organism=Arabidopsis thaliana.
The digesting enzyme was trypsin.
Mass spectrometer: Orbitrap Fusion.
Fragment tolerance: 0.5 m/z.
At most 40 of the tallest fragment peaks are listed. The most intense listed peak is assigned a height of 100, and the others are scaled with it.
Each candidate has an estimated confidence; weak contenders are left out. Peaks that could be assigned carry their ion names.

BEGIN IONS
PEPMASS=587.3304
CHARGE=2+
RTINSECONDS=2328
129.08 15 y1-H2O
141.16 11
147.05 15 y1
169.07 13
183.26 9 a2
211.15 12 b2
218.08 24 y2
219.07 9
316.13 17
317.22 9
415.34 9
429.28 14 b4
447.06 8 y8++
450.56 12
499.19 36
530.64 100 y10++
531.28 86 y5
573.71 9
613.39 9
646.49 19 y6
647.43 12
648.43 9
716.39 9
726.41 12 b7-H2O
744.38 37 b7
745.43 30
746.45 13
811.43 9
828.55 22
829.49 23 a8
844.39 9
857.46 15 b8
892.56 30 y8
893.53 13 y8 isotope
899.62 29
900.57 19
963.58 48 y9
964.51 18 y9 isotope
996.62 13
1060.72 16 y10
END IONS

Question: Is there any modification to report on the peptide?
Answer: Yes. On the peptide: oxidation on M4.

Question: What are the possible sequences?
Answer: IPAM(ox)VDTLVAK
Estimated confidence: 99%
Alternatives: none found